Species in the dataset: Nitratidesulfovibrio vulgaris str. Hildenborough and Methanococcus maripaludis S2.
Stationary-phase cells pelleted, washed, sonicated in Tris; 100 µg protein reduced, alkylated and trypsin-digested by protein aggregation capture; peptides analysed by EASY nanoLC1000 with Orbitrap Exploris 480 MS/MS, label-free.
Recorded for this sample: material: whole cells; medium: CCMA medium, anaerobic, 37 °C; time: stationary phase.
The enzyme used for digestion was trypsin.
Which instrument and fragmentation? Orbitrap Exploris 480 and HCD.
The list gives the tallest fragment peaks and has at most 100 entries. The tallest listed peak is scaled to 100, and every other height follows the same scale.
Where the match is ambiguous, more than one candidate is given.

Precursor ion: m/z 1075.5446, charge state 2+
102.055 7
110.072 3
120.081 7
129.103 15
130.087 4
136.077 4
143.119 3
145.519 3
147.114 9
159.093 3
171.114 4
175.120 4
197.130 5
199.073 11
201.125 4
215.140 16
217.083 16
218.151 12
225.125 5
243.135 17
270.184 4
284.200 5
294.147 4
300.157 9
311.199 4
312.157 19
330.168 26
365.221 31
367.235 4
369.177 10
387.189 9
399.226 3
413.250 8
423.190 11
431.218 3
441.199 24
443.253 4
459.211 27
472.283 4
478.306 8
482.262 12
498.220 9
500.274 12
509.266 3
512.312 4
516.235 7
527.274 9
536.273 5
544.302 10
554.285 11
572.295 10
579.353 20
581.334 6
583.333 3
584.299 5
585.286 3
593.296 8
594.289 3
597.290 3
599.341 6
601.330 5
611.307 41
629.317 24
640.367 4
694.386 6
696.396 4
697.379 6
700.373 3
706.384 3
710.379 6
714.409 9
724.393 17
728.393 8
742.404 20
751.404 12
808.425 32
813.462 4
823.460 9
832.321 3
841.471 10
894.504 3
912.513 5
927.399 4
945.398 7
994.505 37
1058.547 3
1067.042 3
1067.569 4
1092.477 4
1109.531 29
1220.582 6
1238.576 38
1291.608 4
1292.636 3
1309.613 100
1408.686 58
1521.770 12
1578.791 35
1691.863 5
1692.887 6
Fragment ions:
147.114,y1 +K
218.151,y2 +A
365.221,y3 +F
478.306,y4 +I
579.353,y5 +T
694.386,y6 +D
751.404,y7 +G
808.425,y8 +G
994.505,y9 +W
1109.531,y10 +D
1238.576,y11 +E
1309.613,y12 +A
1408.686,y13 +V
1521.770,y14 +L
1578.791,y15 +G
1691.863,y16 +L
243.135,b2 +EL
330.168,b3 +S
459.211,b4 +E
572.295,b5 +L
629.317,b6 +G
742.404,b7 +L
841.471,b8 +V
912.513,b9 +A
129.103,y1-H2O
130.087,y1-NH3
201.125,y2-NH3
1291.608,y12-H2O
225.125,b2-H2O
312.157,b3-H2O
441.199,b4-H2O
554.285,b5-H2O
611.307,b6-H2O
724.393,b7-H2O
823.460,b8-H2O
894.504,b9-H2O
102.055,a1
215.140,a2
431.218,a4
544.302,a5
714.409,a7
143.119,internal LG-CO
171.114,internal LG
199.073,internal SE-H2O
217.083,internal SE
270.184,internal GLV
284.200,internal LGL
300.157,internal ELG
387.189,internal SELG
443.253,internal LSEL
120.081,imm(F)
159.093,imm(W)
Peptide call: ELSELGLVAEDWGGDTIFAK (prob. 0.99)
Mods: none
Elemental formula: C97H148N22O33
Precursor error: +7.8 ppm
Share of listed intensity explained: 77%
Backbone bonds with an ion: 18 of 19
Source protein: Translation initiation factor IF-2 (infB, Q72ER1)
Protein's organism: Nitratidesulfovibrio vulgaris
Precursor neutral mass: 2149.075 Da
Residues the ladder does not order: E1-L2